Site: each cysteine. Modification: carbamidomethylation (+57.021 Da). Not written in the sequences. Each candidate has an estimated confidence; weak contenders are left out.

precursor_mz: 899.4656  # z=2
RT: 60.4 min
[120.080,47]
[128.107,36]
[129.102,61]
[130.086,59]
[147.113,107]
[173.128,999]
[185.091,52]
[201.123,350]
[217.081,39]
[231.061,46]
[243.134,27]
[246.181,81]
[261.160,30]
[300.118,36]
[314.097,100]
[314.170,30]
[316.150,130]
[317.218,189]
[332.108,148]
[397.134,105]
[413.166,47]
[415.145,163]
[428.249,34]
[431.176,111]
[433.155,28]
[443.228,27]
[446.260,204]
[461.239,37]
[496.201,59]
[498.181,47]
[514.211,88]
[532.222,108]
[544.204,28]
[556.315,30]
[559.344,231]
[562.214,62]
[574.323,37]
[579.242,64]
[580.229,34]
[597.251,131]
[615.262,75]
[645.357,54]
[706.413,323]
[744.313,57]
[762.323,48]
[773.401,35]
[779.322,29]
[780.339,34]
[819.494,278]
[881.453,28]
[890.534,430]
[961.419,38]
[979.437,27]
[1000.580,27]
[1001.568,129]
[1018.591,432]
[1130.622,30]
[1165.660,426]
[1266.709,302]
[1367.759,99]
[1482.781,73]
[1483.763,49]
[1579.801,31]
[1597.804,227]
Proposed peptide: TVDDTTFQALFLEAVK (prob. 99%)
PTMs: none
Calculated mass: 1796.9196 Da
Explained intensity: 85%
Backbone bonds with an ion: 14 of 15
Neutral mass: 1796.917 Da
Identified fragments: imm. F at 120.08, y1-H2O at 129.10, y1-NH3 at 130.09, y1 at 147.11, a2 at 173.13, b2 at 201.12, int. DT at 217.08, int. DD at 231.06, int. LE at 243.13, y2 at 246.18, int. LF at 261.16, int. DDT-H2O at 314.10, int. LEA at 314.17, b3 at 316.15, y3 at 317.22, int. DDT at 332.11, b4-H2O at 413.17, y4-H2O at 428.25, b4 at 431.18, int. DDTT at 433.16, y4 at 446.26, int. FLEA at 461.24, b5-H2O at 514.21, b5 at 532.22, y5 at 559.34, y10-H2O++ at 574.32, b6-H2O at 615.26, y6 at 706.41, b7-H2O at 762.32, b7 at 780.34, y7 at 819.49, y8 at 890.53, b9-H2O at 961.42, b9 at 979.44, y9-H2O at 1000.58, y9-NH3 at 1001.57, y9 at 1018.59, y10 at 1165.66, y11 at 1266.71, y12 at 1367.76, y13 at 1482.78, y14-H2O at 1579.80, y14 at 1597.80

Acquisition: The biological source of the sample is Homo sapiens. The experiment used HCD for fragmentation.